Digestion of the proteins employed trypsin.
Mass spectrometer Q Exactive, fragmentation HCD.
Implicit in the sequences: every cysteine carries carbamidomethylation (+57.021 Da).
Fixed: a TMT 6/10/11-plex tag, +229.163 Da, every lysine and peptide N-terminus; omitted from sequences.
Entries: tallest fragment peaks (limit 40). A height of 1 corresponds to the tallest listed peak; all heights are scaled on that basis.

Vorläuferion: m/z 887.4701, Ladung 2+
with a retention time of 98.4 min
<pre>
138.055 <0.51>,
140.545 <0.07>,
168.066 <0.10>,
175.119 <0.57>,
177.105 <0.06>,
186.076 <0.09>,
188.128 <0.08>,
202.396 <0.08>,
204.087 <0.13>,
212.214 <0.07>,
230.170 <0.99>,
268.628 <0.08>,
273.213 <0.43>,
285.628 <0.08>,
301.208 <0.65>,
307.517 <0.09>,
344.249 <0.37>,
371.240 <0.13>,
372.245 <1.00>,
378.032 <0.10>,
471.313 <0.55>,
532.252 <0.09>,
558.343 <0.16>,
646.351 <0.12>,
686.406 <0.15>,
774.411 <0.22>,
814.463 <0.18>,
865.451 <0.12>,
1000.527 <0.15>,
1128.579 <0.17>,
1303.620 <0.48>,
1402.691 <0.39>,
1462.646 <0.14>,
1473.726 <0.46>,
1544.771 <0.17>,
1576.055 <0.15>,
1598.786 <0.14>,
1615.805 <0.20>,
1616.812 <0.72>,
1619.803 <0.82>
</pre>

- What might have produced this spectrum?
  AAVSQQGEQLQTER
Conf.: very high, 99%

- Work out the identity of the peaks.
  - 372.25: b2
- 230.17: tag ion
- 301.21: b1
- 175.12: y1
- 471.31: b3
- 1303.62: y11
- 1473.73: y13
- 273.21: a1
- 1402.69: y12
- 344.25: a2
- 774.41: y6
- 814.46: b6
- 1128.58: b9
- 558.34: b4
- 1000.53: b8
- 686.41: b5
- 646.35: y5

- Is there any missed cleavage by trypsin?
  Missed sites: 0.

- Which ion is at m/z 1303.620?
  That peak, m/z 1303.620, is y11: the last 11 residues (SQQGEQLQTER), charge 1+.

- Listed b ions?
  b1, b2, b3, b4, b5, b6, b8 and b9.

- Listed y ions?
  y1, y5, y6, y11, y12 and y13.